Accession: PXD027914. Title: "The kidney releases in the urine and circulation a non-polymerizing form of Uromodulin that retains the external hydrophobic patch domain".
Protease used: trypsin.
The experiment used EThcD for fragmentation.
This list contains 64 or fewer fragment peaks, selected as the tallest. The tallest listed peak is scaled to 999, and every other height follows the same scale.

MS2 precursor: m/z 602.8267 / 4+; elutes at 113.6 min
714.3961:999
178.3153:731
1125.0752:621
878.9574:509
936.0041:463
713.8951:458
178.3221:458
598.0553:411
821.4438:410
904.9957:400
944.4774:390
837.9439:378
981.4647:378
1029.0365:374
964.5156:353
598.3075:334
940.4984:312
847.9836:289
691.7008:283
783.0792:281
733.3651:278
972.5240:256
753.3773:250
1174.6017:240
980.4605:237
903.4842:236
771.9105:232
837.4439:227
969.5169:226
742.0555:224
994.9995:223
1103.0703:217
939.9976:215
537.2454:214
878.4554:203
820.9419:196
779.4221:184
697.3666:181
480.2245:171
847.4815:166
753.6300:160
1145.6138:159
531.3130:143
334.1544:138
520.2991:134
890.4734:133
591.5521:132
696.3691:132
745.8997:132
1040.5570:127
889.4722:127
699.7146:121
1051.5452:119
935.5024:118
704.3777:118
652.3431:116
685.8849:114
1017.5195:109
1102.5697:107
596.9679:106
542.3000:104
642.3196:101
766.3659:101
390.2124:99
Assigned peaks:
- 742.0555: y19+++
- 697.3666: z12++
- 889.4722: z15++ +LDR
- 939.9976: z16++ +T
- 531.3130: c5+
- 1145.6138: c10+
- 847.4815: c15++
- 904.9957: c16++ +D
- 969.5169: c17++ +E
- 696.3691: y12-H2O++
- 847.9836: c15++ M+1
- 940.4984: z16++ M+1
Ranking:
1. AIESITLDREVAHLKDELMPK (confidence 0.90)
PTMs: none | Formula: C105H178N28O34S | Monoisotopic mass: 2407.2781 Da | Mass error: -0.2 ppm | Matched intensity: 16%